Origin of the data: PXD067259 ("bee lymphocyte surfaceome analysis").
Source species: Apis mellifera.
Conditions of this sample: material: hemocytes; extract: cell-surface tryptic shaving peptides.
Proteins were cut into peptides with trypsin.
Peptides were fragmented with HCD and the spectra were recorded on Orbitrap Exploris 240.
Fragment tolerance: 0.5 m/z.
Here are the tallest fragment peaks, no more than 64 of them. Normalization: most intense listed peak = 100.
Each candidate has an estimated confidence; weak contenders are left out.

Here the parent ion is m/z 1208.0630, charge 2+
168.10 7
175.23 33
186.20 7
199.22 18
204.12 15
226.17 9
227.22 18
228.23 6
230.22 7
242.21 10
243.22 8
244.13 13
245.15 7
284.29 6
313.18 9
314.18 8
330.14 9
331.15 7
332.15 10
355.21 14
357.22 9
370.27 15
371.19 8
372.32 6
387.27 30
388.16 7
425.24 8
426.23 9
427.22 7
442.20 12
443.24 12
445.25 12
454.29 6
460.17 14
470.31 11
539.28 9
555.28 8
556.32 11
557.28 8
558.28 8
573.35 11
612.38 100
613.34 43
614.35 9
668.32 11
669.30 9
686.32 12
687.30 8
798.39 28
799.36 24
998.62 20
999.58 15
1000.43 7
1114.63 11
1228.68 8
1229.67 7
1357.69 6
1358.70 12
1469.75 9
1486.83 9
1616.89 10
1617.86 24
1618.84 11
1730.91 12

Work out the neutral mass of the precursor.
Neutral mass: 2414.111 Da; formula: (m/z − 1.00728) × 2.

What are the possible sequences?
* IIQDSEIMQEDDSLWPQPDR | 99%

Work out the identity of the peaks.
175.23 = y1 | 199.22 = a2 | 227.22 = b2 | 355.21 = b3 | 370.27 = y3-NH3 | 387.27 = y3 | 388.16 = y3 isotope | 442.20 = a4 | 470.31 = b4 | 539.28 = b5-H2O | 612.38 = y5 | 613.34 = y5 isotope | 668.32 = b6-H2O | 686.32 = b6 | 798.39 = y6 | 998.62 = y8 | 999.58 = y8 isotope | 1228.68 = y10 | 1229.67 = y10 isotope | 1357.69 = y11 | 1486.83 = b13-H2O | 1616.89 = y13 | 1617.86 = b14 | 1618.84 = b14 isotope